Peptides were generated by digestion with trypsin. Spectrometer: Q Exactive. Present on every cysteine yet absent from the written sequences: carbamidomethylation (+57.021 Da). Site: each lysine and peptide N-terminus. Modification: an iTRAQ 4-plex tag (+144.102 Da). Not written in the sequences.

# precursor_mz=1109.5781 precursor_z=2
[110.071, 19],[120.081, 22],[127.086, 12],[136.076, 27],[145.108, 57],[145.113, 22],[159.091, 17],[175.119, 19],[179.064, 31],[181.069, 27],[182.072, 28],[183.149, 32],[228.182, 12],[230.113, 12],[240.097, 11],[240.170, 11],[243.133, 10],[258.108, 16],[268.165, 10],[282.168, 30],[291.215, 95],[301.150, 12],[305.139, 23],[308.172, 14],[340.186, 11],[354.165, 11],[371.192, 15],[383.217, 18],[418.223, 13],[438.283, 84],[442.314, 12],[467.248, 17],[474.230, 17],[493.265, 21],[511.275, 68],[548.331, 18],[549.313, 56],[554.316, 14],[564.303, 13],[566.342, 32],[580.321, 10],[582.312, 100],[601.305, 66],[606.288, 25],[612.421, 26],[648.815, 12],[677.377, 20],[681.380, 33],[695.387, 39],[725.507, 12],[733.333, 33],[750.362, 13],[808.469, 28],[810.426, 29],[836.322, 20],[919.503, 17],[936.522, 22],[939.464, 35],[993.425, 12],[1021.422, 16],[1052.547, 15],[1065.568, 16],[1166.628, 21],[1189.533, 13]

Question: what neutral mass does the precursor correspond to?
2217.142 Da, found by subtracting 1.00728 from the m/z and multiplying the difference by 2.

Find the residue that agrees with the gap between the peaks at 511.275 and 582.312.
The spacing of 71.037 matches alanine (A), whose residue mass is 71.037.

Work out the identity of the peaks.
- 110.07: imm(H)
- 120.08: imm(F)
- 145.11: intact tag
- 230.11: internal TQ
- 240.10: internal EQ-H2O
- 243.13: internal EL
- 258.11: internal EQ
- 282.17: b1
- 291.22: y1
- 301.15: internal TQA
- 371.19: internal EQL
- 383.22: b2
- 438.28: y2
- 493.27: b3-H2O
- 511.28: b3
- 548.33: y3-H2O
- 549.31: y3-NH3
- 554.32: a4
- 564.30: b4-H2O
- 566.34: y3
- 582.31: b4
- 677.38: y4-H2O
- 681.38: b5
- 695.39: y4
- 808.47: y5
- 810.43: b6
- 919.50: y6-NH3
- 936.52: y6
- 939.46: b7
- 1052.55: b8
- 1065.57: y7
- 1166.63: y8

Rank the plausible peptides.
HTQAVEELTEQLEQFK [0.99]

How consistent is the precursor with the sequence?
Since the calculated m/z is 1109.5833, the error works out to -4.7 ppm.